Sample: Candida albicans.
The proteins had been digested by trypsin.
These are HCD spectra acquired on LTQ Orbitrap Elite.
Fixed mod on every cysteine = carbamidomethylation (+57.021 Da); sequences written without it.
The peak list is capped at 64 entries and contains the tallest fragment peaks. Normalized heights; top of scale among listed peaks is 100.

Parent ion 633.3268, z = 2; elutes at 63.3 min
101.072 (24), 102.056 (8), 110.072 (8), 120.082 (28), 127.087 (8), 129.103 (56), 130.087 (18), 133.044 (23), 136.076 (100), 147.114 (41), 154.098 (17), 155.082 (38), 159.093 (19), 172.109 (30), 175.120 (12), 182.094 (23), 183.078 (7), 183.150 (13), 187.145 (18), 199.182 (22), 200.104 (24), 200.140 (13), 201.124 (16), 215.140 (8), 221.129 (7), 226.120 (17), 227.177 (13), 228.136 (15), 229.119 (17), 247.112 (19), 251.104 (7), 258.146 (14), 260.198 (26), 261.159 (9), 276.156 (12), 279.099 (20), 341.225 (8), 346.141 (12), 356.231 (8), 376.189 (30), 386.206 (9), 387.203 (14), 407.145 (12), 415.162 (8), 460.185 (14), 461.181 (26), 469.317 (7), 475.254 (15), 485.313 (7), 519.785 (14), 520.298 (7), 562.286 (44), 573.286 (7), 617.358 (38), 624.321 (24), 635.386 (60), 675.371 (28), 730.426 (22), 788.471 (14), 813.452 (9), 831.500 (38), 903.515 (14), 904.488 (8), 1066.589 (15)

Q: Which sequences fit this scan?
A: QAYDLLSAQEK 99%

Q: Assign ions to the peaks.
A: a1 = 101.07 | immonium E = 102.06 | y1-H2O = 129.10 | y1-NH3 = 130.09 | immonium Y = 136.08 | y1 = 147.11 | a2 = 172.11 | b2-H2O = 182.09 | b2-NH3 = 183.08 | b2 = 200.10 | y2-H2O = 258.15 | y2 = 276.16 | b3-NH3 = 346.14 | y3-H2O = 386.21 | b4-H2O = 460.19 | y4 = 475.25 | y5 = 562.29 | precursor-H2O²⁺ = 624.32 | y6 = 675.37

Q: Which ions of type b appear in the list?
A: b2.

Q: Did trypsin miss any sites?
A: No missed cleavages.